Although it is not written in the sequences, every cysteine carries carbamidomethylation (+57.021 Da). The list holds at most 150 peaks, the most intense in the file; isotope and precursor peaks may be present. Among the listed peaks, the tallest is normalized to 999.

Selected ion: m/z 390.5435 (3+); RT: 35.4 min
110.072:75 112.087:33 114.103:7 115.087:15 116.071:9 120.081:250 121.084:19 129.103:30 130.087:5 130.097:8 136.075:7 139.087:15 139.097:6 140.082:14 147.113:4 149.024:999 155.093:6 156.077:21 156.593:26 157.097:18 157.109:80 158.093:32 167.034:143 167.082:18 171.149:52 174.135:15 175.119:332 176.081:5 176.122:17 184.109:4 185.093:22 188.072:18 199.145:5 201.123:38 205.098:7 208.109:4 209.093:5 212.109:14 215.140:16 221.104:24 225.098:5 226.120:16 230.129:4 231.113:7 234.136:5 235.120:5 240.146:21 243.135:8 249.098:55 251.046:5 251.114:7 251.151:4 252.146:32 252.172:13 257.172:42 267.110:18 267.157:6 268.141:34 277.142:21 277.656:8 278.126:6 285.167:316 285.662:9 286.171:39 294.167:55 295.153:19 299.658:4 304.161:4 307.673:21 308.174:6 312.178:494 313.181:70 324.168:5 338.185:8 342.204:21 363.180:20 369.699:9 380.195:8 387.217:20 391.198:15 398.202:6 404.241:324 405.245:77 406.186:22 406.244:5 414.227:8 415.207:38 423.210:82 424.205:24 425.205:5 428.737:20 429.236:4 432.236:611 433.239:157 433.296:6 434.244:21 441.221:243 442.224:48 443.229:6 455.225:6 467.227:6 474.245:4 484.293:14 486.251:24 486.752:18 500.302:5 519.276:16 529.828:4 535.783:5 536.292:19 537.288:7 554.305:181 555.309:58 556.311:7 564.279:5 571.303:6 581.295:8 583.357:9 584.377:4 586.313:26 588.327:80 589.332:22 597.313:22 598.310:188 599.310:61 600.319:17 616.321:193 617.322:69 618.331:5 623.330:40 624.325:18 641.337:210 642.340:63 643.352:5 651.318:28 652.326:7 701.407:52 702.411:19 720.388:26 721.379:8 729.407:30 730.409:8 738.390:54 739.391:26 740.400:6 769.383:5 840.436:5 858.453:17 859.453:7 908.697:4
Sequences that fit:
1. RQFPSLEHR, probability 0.99
PTMs: none | Chemical formula: C51H80N18O14 | Precursor error: -1.3 ppm | Protein: Coagulation factor XI (F11, P03951) | Protein's organism: Homo sapiens | Observed mass: 1168.609 Da | Order not fixed by the main ion series: R1-Q2
Fragment ions: 175.119: y1; 312.178: y2; 156.593: y2 2+; 441.221: y3; 554.305: y4; 277.656: y4 2+; 641.337: y5; 738.390: y6; 369.699: y6 2+; 285.167: b2; 432.236: b3; 616.321: b5; 729.407: b6; 858.453: b7; 157.109: y1-H2O; 158.093: y1-NH3; 294.167: y2-H2O; 295.153: y2-NH3; 423.210: y3-H2O; 212.109: y3-H2O 2+; 536.292: y4-H2O; 623.330: y5-H2O; 267.157: b2-H2O; 268.141: b2-NH3; 414.227: b3-H2O; 415.207: b3-NH3; 208.109: b3-NH3 2+; 598.310: b5-H2O; 299.658: b5-H2O 2+; 840.436: b7-H2O; 257.172: a2; 404.241: a3; 588.327: a5; 701.407: a6; 157.097: internal-PS-CO; 167.082: internal-PS-H2O; 185.093: internal-PS; 201.123: internal-SL; 215.140: internal-LE-CO; 243.135: internal-LE; 249.098: internal-EH-H2O; 267.110: internal-EH; 380.195: internal-LEH; 467.227: internal-SLEH; 564.279: internal-PSLEH; 110.072: imm(H); 112.087: imm(R-NH3); 120.081: imm(F); 121.084: imm(F) 13C; 176.122: y1 13C; 286.171: b2 13C; 313.181: y2 13C; 405.245: a3 13C; 433.239: b3 13C; 434.244: b3 13C2; 442.224: y3 13C; 443.229: y3 13C2; 555.309: y4 13C; 556.311: y4 13C2; 589.332: a5 13C; 599.310: b5-H2O 13C; 617.322: b5 13C; 618.331: b5 13C2; 642.340: y5 13C; 702.411: a6 13C; 730.409: b6 13C; 739.391: y6 13C; 740.400: y6 13C2; 859.453: b7 13C

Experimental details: The material is from Homo sapiens. Acquired with HCD fragmentation.